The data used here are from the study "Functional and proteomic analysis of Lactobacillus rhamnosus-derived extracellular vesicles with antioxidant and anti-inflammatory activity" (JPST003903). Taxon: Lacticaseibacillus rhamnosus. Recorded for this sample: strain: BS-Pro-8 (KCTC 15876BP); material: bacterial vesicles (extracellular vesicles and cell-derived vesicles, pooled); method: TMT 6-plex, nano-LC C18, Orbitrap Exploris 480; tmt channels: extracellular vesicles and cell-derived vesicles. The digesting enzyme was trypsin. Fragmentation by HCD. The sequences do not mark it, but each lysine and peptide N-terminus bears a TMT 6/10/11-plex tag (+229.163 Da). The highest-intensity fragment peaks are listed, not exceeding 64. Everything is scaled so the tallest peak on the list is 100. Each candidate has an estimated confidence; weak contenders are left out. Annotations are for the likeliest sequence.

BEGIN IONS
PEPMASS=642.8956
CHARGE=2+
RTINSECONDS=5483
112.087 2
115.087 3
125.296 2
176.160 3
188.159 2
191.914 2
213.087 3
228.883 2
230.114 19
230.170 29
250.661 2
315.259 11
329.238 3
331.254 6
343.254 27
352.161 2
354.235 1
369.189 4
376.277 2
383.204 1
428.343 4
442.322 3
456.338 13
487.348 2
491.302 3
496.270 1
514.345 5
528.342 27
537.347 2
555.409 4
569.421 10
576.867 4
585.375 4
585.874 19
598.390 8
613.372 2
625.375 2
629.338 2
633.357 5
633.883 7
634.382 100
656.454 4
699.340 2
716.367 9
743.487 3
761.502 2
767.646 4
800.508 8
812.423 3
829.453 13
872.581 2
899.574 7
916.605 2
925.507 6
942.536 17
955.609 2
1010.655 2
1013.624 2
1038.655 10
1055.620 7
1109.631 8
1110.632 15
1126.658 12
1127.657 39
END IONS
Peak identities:
  230.114 y2 +PN
  629.338 y6
  716.367 y7 +S
  829.453 y8 +L
  942.536 y9 +I
  343.254 b1 +L
  456.338 b2 +I
  569.421 b3 +L
  656.454 b4 +S
  743.487 b5 +S
  800.508 b6 +G
  899.574 b7 +V
  528.342 b8^2+ +R
  576.867 b9^2+ +P
  213.087 y2-17
  369.189 y3-17
  699.340 y7-17
  812.423 y8-17
  925.507 y9-17
  1038.655 b8-17
  315.259 a1
  428.343 a2
  634.382 prec-17^2+
  112.087 immonium R-17
  230.170 tag ion
Candidate: LILSSGVRPN (confident)
Elemental formula: C54[13C]4H102N15[15N]O16 | Theoretical neutral mass: 1283.7764 Da | Share of listed intensity explained: 63% | Bond coverage: 9 of 9 | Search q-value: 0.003 | Precursor neutral mass: 1283.777 Da | Residues whose order the peaks leave open: none